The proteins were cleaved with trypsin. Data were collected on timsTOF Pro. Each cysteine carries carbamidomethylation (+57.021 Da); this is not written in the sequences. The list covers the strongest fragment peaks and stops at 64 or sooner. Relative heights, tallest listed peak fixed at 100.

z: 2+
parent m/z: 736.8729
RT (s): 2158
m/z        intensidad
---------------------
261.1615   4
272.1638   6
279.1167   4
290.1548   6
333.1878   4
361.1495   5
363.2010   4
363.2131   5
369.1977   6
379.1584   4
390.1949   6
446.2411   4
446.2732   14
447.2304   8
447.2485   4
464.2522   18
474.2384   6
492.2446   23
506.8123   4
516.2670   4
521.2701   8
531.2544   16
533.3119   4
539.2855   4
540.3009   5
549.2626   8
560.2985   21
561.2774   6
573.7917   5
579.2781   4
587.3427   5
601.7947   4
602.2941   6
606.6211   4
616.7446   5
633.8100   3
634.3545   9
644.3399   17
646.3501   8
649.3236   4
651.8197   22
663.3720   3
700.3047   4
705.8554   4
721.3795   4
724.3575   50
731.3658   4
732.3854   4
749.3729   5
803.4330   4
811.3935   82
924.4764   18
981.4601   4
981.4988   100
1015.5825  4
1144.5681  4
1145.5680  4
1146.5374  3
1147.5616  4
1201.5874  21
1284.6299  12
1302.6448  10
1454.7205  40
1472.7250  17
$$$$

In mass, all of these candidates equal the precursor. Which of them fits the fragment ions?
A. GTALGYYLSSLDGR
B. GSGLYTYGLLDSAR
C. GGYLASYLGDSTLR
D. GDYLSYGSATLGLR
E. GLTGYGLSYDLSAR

Answer E: GLTGYGLSYDLSAR.

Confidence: 99%
Matched peaks: 981.4988 = y9, 811.3935 = y7, 724.3575 = y6, 492.2446 = b5, 651.8197 = y12(2+), 1201.5874 = y11, 464.2522 = a5, 924.4764 = y8, 644.3399 = b7-H2O, 531.2544 = b6-H2O, 446.2732 = y4, 1284.6299 = y12-H2O, 1302.6448 = y12, 549.2626 = b6, 521.2701 = a6, 272.1638 = b3, 474.2384 = b5-H2O, 749.3729 = b8, 1145.5680 = y10 iso1, 1144.5681 = y10, 731.3658 = b8-H2O, 379.1584 = internal TGYG, 333.1878 = y3